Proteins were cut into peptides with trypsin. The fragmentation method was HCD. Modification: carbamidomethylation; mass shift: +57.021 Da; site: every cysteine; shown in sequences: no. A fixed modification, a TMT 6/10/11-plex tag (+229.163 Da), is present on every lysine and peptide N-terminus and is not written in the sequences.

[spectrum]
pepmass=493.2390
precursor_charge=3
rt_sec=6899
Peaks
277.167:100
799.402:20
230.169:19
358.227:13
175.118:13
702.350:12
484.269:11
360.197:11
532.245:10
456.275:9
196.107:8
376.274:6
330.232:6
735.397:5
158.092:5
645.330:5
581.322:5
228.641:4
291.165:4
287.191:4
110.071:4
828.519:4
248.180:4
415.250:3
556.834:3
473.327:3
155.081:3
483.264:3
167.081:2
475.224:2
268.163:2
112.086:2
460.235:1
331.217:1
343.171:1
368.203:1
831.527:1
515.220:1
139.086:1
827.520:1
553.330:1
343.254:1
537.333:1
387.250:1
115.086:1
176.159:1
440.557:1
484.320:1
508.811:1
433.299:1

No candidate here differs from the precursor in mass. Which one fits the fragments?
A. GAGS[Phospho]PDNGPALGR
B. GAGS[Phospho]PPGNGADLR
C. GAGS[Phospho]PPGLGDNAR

C (GAGS[Phospho]PPGLGDNAR).

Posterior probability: 99%
Labelled peaks: 112.086 (imm. R-NH3), 158.092 (y1-NH3+), 175.118 (y1+), 230.169 (whole tag), 268.163 (PGL internal), 287.191 (b1+), 330.232 (a2+), 343.171 (y3-NH3+), 358.227 (b2+), 360.197 (y3+), 387.250 (a3+), 415.250 (b3+), 475.224 (y4+), 484.269 (b4-H3PO4+), 515.220 (y5-NH3+), 532.245 (y5+), 581.322 (b5-H3PO4+), 645.330 (y6+), 702.350 (y7+), 735.397 (b7-H3PO4+), 799.402 (y8+)